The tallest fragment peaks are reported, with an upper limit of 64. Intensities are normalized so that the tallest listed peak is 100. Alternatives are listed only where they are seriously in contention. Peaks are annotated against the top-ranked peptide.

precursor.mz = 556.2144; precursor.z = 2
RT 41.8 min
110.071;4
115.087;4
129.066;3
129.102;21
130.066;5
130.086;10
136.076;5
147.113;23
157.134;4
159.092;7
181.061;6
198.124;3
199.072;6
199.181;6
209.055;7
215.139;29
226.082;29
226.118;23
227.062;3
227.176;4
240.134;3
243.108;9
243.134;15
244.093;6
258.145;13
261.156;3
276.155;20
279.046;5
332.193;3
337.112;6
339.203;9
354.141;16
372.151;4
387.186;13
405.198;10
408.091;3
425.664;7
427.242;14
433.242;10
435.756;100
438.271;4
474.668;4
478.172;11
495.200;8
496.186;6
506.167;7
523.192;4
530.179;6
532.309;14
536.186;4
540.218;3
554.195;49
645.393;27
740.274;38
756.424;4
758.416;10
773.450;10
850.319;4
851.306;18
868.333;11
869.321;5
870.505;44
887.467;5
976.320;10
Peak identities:
y_1-H2O 129.102
y_1-NH3 130.086
y_1 147.113
immonium W 159.092
b_2-H2O 226.082
b_2 244.093
y_2-H2O 258.145
y_2 276.155
b_3-H2O 354.141
b_3 372.151
y_3-H2O 387.186
y_3 405.198
internal-C[Methylthio]EE 408.091
y_6-H2O²⁺ 425.664
y_4-H2O 536.186
b_4-H2O 540.218
y_4 554.195
y_5 740.274
y_6-H2O 850.319
y_6-NH3 851.306
y_6 868.333
Leading candidate: ENQWC[Methylthio]EEK
P(correct): 0.99
Formula: C45H66N12O17S2
Monoisotopic mass: 1110.4110 Da
Explained intensity: 40%
Cleavages seen: 6 of 7
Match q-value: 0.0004
Source protein: S-phase kinase-associated protein 1 (Skp1, Q6PEC4)
Location: 156-163
Observed mass: 1110.414 Da
Order taken from the database: E1-N2

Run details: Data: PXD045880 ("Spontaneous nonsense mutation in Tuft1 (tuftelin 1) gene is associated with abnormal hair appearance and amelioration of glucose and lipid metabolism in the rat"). Organism: Rattus norvegicus. Sample details: strain: BXH6 recombinant inbred; material: liver; genotype: wild type. Proteins were subjected to digestion with trypsin. Acquisition details: instrument Orbitrap Exploris 480, fragmentation HCD.